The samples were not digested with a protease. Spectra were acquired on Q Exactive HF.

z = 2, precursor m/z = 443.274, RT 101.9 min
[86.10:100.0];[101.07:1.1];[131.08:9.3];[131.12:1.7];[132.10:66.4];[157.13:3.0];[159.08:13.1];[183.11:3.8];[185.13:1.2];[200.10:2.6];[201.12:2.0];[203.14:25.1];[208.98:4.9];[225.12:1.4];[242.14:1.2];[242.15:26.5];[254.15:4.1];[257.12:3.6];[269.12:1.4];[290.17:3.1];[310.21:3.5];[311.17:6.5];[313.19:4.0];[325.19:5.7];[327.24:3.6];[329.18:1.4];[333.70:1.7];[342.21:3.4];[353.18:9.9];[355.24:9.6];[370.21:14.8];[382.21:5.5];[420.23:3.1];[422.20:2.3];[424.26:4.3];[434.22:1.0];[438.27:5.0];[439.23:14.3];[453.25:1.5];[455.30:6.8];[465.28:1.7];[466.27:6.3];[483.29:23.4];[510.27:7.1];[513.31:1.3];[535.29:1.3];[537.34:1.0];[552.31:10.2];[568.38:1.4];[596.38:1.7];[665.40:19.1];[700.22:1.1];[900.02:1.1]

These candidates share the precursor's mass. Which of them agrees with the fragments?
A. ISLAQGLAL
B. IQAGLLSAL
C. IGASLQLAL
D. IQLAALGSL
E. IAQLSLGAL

The peptide is IQAGLLSAL (B). The counts of b and y ions that match are 4 for A, 8 for B, 4 for C, 3 for D and 5 for E.

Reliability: firm
Ion assignments:
86.10,imm. L/I
101.07,imm. Q
131.08,int. SA-CO
132.10,y1
159.08,int. SA
183.11,int. LS-H2O
185.13,y2-H2O
200.10,int. QA
201.12,int. LS
203.14,y2
225.12,b2-NH3
242.15,b2
257.12,int. QAG
290.17,y3
313.19,b3
342.21,a4
353.18,b4-NH3
355.24,int. AGLL
370.21,b4
455.30,a5
465.28,b5-H2O
466.27,b5-NH3
483.29,b5
568.38,a6
596.38,b6
665.40,b7-H2O